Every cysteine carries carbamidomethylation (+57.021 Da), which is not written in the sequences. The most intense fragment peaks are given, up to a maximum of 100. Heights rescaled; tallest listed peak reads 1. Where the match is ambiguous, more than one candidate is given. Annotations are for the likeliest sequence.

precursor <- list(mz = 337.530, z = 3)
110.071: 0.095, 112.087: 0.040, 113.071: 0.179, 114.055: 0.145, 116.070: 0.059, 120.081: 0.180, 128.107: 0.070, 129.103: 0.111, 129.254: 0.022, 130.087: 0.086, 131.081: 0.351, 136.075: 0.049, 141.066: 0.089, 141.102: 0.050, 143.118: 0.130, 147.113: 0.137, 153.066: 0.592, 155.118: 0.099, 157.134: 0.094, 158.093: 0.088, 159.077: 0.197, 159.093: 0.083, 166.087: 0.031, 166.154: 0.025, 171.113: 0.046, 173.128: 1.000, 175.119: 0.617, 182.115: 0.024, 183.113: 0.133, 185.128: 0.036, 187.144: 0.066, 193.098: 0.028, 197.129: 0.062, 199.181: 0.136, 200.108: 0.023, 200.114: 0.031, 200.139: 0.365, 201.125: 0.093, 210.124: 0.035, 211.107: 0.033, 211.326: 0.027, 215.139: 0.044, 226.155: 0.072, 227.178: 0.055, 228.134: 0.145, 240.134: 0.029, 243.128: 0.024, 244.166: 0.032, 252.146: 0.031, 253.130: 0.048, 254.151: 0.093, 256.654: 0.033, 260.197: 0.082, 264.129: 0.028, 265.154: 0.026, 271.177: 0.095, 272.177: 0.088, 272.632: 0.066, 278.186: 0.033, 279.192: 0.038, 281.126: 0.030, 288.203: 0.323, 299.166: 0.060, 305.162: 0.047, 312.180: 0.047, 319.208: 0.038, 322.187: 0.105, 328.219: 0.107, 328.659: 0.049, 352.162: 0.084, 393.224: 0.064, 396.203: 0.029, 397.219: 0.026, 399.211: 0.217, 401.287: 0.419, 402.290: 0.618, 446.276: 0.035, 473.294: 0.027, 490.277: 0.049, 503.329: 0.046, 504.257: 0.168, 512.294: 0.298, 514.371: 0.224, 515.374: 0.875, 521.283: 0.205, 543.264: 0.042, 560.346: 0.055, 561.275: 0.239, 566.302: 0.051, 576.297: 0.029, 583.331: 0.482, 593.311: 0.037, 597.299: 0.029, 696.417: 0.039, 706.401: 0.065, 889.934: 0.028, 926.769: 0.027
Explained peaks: 175.12 (y(1) +R), 312.18 (y(2) +H), 399.21 (y(3) +S), 200.11 (y(3)++), 512.29 (y(4) +L), 256.65 (y(4)++), 583.33 (y(5) +A), 696.42 (y(6) +L), 201.13 (b(2) +SI), 158.09 (y(1)-NH3), 566.30 (y(5)-NH3), 397.22 (y(7)-NH3++), 183.11 (b(2)-H2O), 173.13 (a(2)), 110.07 (H immonium), 112.09 (R-NH3 immonium)
Peptide: SINLALSHR (99%)
Modifications: none; Formula: C43H75N15O13; Calculated mass: 1009.5669 Da; Matched intensity: 27%; Backbone bonds with an ion: 7 of 8; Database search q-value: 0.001; Protein match: Kynurenine 3-monooxygenase (KMO, O15229); Organism: Homo sapiens; Stretches of unproven order: S1-I2

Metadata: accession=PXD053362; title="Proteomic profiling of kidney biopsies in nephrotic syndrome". Species: Homo sapiens. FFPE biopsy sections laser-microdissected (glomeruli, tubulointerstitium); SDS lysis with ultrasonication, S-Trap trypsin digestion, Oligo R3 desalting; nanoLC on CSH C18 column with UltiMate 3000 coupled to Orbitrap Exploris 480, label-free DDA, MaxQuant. Sample details: material: laser-microdissected kidney biopsy tissue (FFPE); clinical group: idiopathic nephrotic syndrome. The digestion used trypsin. Which instrument and fragmentation? Orbitrap Exploris 480 and HCD.